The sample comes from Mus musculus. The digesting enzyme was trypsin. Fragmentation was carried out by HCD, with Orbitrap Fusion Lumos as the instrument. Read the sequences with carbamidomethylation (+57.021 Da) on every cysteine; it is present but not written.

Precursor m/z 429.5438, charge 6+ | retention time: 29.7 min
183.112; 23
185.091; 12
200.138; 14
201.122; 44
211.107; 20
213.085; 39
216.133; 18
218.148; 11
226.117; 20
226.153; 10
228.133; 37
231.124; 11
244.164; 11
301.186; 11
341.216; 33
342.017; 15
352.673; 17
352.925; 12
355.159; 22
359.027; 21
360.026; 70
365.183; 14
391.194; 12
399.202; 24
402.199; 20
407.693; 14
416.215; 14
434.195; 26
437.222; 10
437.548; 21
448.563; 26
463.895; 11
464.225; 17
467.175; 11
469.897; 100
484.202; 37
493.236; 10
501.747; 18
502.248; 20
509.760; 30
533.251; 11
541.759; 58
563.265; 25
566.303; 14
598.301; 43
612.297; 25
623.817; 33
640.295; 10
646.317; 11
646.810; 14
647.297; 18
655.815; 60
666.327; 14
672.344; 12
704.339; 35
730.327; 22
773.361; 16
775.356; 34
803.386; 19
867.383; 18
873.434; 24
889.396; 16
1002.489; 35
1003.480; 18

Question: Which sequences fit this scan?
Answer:
* LNYKPQEEYPDLSKHNNHM(+15.99)AK: 0.99

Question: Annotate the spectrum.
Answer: y12+++ (469.897) | y11++ (655.815) | y9++ (541.759) | y2-NH3 (201.122) | y10++ (598.301) | int. PD (213.085) | int. PQEE (484.202) | b2 (228.133) | b8 (1002.489) | y12++ (704.339) | y11-CH4SO++ (623.817) | y9-CH4SO++ (509.760) | y7++ (434.195) | y10+++ (399.202) | b7 (873.434) | int. PQE (355.159) | y6 (730.327) | y11+++ (437.548) | y7-CH4SO++ (402.199) | y4 (502.248) | b2-NH3 (211.107) | int. PQ (226.117) | y7-CH4SO (803.386) | y11-NH3++ (647.297) | int. SK (216.133) | b8++ (501.747) | y7 (867.383) | y6-CH4SO (666.327) | a2 (200.138) | y10-CH4SO++ (566.303) | y11-H2O++ (646.810) | y3 (365.183) | int. PD-CO (185.091) | y12-CH4SO++ (672.344) | b3 (391.194) | y9-NH3++ (533.251) | y2 (218.148) | y3-CH4SO (301.186) | int. KP (226.153) | b8-NH3++ (493.236) | b7++ (437.222)

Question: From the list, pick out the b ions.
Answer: b2, b3, b7 and b8.

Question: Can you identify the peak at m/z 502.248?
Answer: m/z 502.248 is identified as y4, representing the last 4 residues (HMAK), charge 1+.

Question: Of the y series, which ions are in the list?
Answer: y2, y3, y4, y6, y7, y9, y10, y11 and y12.

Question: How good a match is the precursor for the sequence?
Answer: The theoretical value, m/z 429.5435, yields a relative error of +0.6 ppm.